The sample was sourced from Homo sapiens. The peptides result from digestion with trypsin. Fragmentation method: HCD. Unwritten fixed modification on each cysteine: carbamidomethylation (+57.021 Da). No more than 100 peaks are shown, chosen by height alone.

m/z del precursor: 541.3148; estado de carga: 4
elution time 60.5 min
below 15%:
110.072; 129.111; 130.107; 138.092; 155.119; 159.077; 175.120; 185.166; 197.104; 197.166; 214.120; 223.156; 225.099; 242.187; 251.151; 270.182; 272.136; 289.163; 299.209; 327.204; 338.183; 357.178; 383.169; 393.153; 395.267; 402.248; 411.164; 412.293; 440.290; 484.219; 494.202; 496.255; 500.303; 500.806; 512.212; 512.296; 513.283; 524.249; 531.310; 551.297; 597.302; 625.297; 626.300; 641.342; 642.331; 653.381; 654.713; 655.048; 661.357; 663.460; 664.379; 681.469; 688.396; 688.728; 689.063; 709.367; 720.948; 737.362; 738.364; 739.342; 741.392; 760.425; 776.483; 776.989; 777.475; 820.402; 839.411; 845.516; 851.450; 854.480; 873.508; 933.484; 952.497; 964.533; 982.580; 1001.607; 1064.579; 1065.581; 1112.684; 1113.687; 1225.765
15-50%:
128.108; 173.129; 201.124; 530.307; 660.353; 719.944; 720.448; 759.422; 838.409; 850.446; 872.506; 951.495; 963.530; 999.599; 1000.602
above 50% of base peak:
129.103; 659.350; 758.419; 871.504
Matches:
#1 VTGESHIGGVLLKIVEQINR 0.99
Mods: none
Chemical formula: C95H164N28O29
Error: +3.8 ppm
Source protein: Fermitin family homolog 3 (FERMT3, Q86UX7)
Position in protein: 36-55
Precursor neutral mass: 2161.230 Da
Stretches of unproven order: G3-H6
Matched peaks:
110.072,imm(H)
159.077,internal TG
173.129,a2
175.120,y1
197.104,internal SH-CO
201.124,b2
214.120,internal GGV
223.156,internal HI-CO
225.099,internal SH
242.187,internal LK
251.151,internal HI
270.182,internal GVL
272.136,y2-NH3
289.163,y2
327.204,internal IGGV
338.183,internal SHI
357.178,internal VEQ
402.248,y3
411.164,internal GESH
500.303,y8 2+
500.806,y8 2+ 13C
512.296,y4-H2O
513.283,y4-NH3
530.307,y4
531.310,y4 13C
641.342,y5-H2O
654.713,y18 3+
655.048,y18 3+ 13C
659.350,y5
660.353,y5 13C
661.357,y5 13C2
688.396,y19 3+
688.728,y19 3+ 13C
689.063,y19 3+ 13C2
719.944,y13 2+
720.448,y13 2+ 13C
720.948,y13 2+ 13C2
741.392,y6-NH3
758.419,y6
759.422,y6 13C
760.425,y6 13C2
776.483,y14 2+
776.989,y14 2+ 13C
820.402,b9-H2O
838.409,b9
839.411,b9 13C
854.480,y7-NH3
871.504,y7
872.506,y7 13C
873.508,y7 13C2
982.580,y8-NH3
999.599,y8
1000.602,y8 13C
1001.607,y8 13C2
1112.684,y9
1113.687,y9 13C
1225.765,y10